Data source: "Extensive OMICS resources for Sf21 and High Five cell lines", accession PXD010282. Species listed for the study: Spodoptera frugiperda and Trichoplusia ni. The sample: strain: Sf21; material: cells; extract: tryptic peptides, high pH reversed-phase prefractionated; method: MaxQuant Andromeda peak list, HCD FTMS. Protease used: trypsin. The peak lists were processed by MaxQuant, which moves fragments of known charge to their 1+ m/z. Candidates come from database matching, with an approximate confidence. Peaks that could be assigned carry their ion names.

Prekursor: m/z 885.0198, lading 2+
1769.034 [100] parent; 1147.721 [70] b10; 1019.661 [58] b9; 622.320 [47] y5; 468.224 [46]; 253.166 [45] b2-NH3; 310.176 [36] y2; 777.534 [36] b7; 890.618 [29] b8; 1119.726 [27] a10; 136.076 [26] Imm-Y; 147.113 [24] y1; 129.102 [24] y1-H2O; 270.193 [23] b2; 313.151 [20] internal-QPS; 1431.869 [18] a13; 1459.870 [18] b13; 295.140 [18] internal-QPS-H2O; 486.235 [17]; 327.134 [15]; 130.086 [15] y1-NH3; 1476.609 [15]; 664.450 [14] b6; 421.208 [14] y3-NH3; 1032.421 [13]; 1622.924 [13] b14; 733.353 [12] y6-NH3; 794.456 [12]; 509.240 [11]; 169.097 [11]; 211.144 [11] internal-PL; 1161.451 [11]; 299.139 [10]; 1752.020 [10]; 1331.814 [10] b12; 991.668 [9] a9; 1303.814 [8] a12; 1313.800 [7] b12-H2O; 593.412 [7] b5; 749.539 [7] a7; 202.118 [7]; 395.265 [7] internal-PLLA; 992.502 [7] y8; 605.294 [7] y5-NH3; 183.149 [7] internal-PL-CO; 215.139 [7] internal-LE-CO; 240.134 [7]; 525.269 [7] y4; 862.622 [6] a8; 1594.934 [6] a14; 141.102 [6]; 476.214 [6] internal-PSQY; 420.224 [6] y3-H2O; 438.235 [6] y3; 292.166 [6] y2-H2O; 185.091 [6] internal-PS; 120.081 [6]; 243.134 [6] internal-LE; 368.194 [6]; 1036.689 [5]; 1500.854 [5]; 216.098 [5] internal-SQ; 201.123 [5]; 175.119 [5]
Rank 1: LRPLLAILEQPSQYK
Probability: 0.99
Calculated mass: 1768.0247 Da
Mass error: +0.2 ppm
Share of listed intensity explained: 79%
Bonds covered: 11 of 14
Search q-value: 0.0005
Observed mass: 1768.025 Da
Residues whose order the peaks leave open: L1-R2, P3-L5